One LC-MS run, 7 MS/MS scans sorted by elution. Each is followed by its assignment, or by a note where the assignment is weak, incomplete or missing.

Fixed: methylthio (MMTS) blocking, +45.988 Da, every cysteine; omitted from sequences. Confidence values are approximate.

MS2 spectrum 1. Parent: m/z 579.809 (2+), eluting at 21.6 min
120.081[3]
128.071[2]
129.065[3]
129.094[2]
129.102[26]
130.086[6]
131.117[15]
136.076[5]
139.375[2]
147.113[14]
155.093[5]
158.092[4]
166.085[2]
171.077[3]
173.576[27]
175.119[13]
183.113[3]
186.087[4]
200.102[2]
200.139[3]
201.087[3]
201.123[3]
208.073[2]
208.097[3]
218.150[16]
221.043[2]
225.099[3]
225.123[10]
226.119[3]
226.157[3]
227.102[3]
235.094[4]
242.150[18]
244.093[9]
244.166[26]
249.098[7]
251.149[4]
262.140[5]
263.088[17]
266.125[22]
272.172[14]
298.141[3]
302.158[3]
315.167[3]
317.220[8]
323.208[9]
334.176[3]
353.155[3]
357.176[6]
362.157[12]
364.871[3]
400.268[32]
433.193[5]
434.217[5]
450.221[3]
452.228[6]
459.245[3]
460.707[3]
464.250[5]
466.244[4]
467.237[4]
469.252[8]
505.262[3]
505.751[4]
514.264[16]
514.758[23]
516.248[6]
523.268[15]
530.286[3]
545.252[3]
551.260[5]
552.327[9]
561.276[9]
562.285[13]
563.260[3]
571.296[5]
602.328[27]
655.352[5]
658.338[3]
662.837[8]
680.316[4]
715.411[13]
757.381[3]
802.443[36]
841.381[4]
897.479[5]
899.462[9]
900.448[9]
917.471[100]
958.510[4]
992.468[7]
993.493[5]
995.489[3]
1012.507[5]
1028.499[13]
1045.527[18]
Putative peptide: IQDSLSDKPR, very strong, 99%
Ions assigned: y(1)-NH3 158.092; y(1) 175.119; int(SL-H2O) 183.113; int(SL) 201.123; b(2)-NH3 225.123; int(KP) 226.157; b(2) 242.150; int(QD) 244.093; y(2) 272.172; b(3) 357.176; y(3) 400.268; y(8)²⁺ 459.245; y(9)-H2O²⁺ 514.264; y(9)-NH3²⁺ 514.758; y(9)²⁺ 523.268; precursor-NH3²⁺ 571.296; y(5) 602.328; y(6) 715.411; y(7) 802.443; y(8)-H2O 899.462; y(8)-NH3 900.448; y(8) 917.471; y(9)-NH3 1028.499; y(9) 1045.527

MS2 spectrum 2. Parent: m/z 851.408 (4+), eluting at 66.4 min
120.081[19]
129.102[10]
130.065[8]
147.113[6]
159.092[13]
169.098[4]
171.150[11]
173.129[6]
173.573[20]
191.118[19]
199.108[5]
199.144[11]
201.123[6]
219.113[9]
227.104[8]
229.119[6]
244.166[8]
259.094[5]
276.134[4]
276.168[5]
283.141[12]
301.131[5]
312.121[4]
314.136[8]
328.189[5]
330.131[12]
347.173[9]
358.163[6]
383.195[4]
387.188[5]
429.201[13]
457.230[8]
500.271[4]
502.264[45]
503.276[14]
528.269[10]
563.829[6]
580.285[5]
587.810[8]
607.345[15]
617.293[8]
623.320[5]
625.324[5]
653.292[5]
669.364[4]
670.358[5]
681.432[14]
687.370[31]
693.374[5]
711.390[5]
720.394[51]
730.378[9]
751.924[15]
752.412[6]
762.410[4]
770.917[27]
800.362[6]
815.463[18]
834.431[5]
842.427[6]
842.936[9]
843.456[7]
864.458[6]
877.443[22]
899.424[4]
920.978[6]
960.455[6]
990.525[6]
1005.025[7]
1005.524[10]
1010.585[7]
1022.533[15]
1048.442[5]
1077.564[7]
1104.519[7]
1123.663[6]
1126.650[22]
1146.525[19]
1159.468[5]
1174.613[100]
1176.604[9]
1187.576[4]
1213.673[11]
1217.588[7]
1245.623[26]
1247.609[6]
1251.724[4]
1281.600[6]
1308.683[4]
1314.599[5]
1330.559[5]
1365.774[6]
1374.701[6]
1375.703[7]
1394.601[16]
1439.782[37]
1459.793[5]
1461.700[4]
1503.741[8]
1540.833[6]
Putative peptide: AFQFVETHGEVCPANWTPESPTIKPSPTASK, strong, 90%
Ions assigned: immonium F 120.081; y(1)-H2O 129.102; y(1) 147.113; immonium W 159.092; a(2) 191.118; b(2) 219.113; int(PAN) 283.141; int(PES) 314.136; b(3) 347.173; int(PSPT) 383.195; y(11)²⁺ 563.829; y(12)²⁺ 607.345; y(7)-H2O 669.364; y(19)³⁺ 670.358; y(7) 687.370; y(14)-H2O²⁺ 711.390; y(14)²⁺ 720.394; y(15)-NH3²⁺ 762.410; y(15)²⁺ 770.917; y(8) 815.463; y(17)²⁺ 920.978; b(8) 960.455; y(19)²⁺ 1005.025; y(19)²⁺ 13C 1005.524; y(11) 1126.650; b(10) 1146.525; y(12) 1213.673; b(12) 1394.601; y(14) 1439.782; y(15) 1540.833
Further peaks fit a co-eluting peptide: VVEEAPSIFLDPETR [z=2] - b(2) 199.144; y(2) 276.168; b(3) 328.189; b(4) 457.230; y(4) 502.264; b(5) 528.269; y(5) 617.293; b(6) 625.324; y(6) 730.378; y(7) 877.443; y(8) 990.525; y(9) 1077.564; y(10) 1174.613; y(12) 1374.701; y(13) 1503.741

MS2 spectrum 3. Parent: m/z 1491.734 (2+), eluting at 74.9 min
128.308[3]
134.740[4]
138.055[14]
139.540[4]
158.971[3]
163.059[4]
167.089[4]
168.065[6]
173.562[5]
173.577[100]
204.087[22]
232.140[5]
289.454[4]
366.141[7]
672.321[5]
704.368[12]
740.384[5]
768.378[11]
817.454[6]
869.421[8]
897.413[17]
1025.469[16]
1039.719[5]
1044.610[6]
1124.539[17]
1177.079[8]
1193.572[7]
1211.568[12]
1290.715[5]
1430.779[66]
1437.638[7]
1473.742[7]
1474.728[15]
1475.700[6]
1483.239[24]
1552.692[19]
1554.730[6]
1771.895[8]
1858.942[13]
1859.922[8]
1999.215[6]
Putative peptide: GLTMLDHEQVSPEDPGAQFLIQTGSVGR, strong, 90%
Ions assigned: y(2) 232.140; y(7) 704.368; b(7) 768.378; y(8) 817.454; a(8) 869.421; b(8) 897.413; b(9) 1025.469; b(10) 1124.539; b(11)-H2O 1193.572; b(11) 1211.568; y(14) 1430.779; precursor-NH3²⁺ 1483.239; b(14) 1552.692; y(17) 1771.895; y(18) 1858.942

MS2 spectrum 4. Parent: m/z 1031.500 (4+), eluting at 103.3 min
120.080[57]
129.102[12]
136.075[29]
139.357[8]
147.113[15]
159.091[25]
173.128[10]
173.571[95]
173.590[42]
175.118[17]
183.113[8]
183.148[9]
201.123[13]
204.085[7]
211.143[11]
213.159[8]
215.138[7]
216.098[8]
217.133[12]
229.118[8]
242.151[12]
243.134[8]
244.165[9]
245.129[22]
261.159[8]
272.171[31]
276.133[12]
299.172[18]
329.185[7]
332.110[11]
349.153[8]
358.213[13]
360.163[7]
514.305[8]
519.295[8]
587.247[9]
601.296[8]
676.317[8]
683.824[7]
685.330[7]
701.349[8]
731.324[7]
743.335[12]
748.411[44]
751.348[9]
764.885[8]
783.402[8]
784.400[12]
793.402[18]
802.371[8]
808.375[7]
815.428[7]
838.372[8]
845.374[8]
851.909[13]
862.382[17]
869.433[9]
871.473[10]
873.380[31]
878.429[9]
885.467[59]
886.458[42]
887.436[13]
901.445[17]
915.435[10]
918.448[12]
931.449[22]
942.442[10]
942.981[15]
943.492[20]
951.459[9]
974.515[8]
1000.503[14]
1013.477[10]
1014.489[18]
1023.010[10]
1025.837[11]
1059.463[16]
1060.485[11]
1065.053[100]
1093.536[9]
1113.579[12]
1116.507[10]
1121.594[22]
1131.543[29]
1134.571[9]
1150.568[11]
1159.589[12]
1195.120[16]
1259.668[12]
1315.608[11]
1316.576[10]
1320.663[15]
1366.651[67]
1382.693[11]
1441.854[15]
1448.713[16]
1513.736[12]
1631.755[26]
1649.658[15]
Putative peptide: M(+15.99)EPAGSQGVWGLDDFQFLPFIWGSSQLIDHPHLEPR, strong, 90%
Ions assigned: immonium F 120.080; immonium W 159.091; y(1) 175.118; int(AGS) 216.098; y(2) 272.171; int(SQL) 329.185; int(FLP) 358.213; y(4) 514.305; y(6) 748.411; y(13)²⁺ 764.885; y(14)-H2O²⁺ 784.400; y(14)²⁺ 793.402; b(9) 873.380; y(7) 885.467; y(15)²⁺ 886.458; y(16)²⁺ 942.981; y(8) 1000.503; b(10) 1059.463; y(18)²⁺ 1065.053; y(9) 1113.579; y(19)²⁺ 1121.594; y(20)²⁺ 1195.120

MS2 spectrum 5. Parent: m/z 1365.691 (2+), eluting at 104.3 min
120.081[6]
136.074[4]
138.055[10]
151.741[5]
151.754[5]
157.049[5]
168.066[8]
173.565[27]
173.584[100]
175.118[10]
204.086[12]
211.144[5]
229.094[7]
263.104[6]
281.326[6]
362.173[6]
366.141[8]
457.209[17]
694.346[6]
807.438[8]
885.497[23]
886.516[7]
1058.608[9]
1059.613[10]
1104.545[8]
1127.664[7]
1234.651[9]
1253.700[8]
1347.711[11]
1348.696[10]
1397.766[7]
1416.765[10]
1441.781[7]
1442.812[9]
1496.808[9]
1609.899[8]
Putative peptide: NNIDVFYFSTLYPLHVLFVEDGK, strong, 90%
Ions assigned: immonium F 120.081; immonium Y 136.074; b(2) 229.094; b(4) 457.209; y(6) 694.346; y(7) 807.438; y(11) 1253.700; y(12) 1416.765

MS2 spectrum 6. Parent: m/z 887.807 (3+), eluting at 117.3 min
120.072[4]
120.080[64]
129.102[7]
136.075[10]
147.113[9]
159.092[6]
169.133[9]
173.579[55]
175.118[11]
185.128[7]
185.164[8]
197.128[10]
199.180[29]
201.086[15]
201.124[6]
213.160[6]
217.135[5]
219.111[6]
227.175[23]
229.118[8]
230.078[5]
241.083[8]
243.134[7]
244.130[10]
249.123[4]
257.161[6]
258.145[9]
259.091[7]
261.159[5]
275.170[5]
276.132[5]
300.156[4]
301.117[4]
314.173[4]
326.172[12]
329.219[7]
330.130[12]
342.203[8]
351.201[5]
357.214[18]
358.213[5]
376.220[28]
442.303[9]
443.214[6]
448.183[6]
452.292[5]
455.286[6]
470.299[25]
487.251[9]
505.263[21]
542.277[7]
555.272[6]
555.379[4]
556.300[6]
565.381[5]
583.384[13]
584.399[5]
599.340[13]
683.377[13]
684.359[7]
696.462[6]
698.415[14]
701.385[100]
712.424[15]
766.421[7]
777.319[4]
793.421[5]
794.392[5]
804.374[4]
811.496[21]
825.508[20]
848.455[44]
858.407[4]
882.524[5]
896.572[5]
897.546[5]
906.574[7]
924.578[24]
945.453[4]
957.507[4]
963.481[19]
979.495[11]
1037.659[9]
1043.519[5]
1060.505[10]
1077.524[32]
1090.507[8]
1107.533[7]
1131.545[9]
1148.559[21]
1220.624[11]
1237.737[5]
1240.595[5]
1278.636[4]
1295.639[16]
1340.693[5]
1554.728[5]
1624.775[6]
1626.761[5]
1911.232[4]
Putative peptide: ILSGVILEVIAEEFANDFPVETQK, very strong, 99%
Ions assigned: immonium F 120.080; y(1)-H2O 129.102; y(1) 147.113; int(PV-CO) 169.133; int(IA) 185.128; int(VI-CO) 185.164; int(PV) 197.128; a(2) 199.180; int(AE) 201.086; int(LS) 201.124; int(VI) 213.160; int(FA) 219.111; b(2) 227.175; int(EV) 229.118; int(ND) 230.078; int(EE-H2O) 241.083; int(LE) 243.134; y(4)-H2O²⁺ 244.130; y(2)-H2O 257.161; y(2)-NH3 258.145; int(EE) 259.091; y(2) 275.170; int(AND) 301.117; int(IAE) 314.173; int(PVE) 326.172; int(AEE) 330.130; int(LEV) 342.203; y(6)²⁺ 351.201; int(LSGV) 357.214; y(3)-H2O 358.213; y(3) 376.220; a(5) 442.303; int(IAEE) 443.214; int(FAND) 448.183; b(5)-H2O 452.292; int(VILE) 455.286; b(5) 470.299; y(4)-H2O 487.251; y(4) 505.263; b(6)-H2O 565.381; b(6) 583.384; y(6)-H2O 683.377; y(6)-NH3 684.359; b(7) 696.462; y(6) 701.385; y(14)-NH3²⁺ 804.374; b(8) 825.508; y(7) 848.455; b(9)-H2O 906.574; b(9) 924.578; y(8) 963.481; b(10) 1037.659; y(9)-NH3 1060.505; y(9) 1077.524; y(10)-NH3 1131.545; y(10) 1148.559; b(12) 1237.737; y(11) 1295.639; y(14) 1624.775

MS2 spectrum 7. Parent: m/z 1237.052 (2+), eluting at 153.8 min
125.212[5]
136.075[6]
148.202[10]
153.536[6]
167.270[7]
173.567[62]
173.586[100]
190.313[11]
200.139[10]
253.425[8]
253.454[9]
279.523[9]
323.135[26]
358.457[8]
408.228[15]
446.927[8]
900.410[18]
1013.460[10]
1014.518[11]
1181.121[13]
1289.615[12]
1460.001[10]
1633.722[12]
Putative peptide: EPNISADLNDDFEISFCQTIR, weak, 60%
Ions assigned: b(3)-H2O 323.135; y(7) 900.410; y(10) 1289.615; y(13) 1633.722

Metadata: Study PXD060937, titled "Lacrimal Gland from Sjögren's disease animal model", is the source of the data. The sample is from Mus musculus. The study compares the lacrimal gland proteome of a mouse model of Sjögren's disease and aqueous-deficient dry eye with wild-type control mice. Lacrimal glands from 38-week-old male NOD-derived NOR/LtJ mice and age- and sex-matched BALB/c controls were analysed by label-free quantitative proteomics. Recorded for this sample: material: lacrimal gland; strain: NOR/LtJ (NOD-derived); health: Sjögren's disease model (dry eye); time: 38 weeks of age; extract: urea lysate, S-Trap tryptic digest. Enzyme: trypsin. How were the spectra acquired? On Orbitrap Fusion ETD, using HCD.